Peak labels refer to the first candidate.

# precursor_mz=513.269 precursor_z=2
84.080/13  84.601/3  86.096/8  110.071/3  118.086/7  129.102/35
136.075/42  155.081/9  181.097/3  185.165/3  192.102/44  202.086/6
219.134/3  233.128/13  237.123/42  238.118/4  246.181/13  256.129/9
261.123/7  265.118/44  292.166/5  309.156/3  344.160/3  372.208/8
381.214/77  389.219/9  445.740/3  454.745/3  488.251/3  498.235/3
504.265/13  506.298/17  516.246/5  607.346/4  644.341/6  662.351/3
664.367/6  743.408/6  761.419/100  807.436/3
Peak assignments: 118.086 is y1 +V, 246.181 is y2 +K, 506.298 is y4 +PY, 607.346 is y5 +T, 664.367 is y6 +G, 761.419 is y7 +P, 381.214 is y7^2+, 265.118 is b2 +YT, 743.408 is y7-18, 372.208 is y7-18^2+, 344.160 is b3-18, 237.123 is a2, 504.265 is precursor-18^2+, 155.081 is int. PG, 233.128 is int. PY-28, 238.118 is int. TPG-18, 256.129 is int. TPG, 261.123 is int. PY, 292.166 is int. YK, 389.219 is int. PYK, 516.246 is int. PGTPY, 644.341 is int. PGTPYK, 84.080 is immonium K-17, 136.075 is immonium Y
Peptide candidates: {"YTPGTPYKV": "99%"}
PTMs: none
Molecular formula: C49H72N10O14
Theoretical neutral mass: 1024.5229 Da
Matched intensity: 78%
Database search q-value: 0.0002
Source protein: Myelin-associated neurite-outgrowth inhibitor (FAM168B, A1KXE4)
Order not shown by the fragments: Y1-T2, P6-Y7

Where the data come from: Sample origin: Homo sapiens. Protease treatment was omitted before the peptides were measured. Acquired on Orbitrap Fusion with HCD.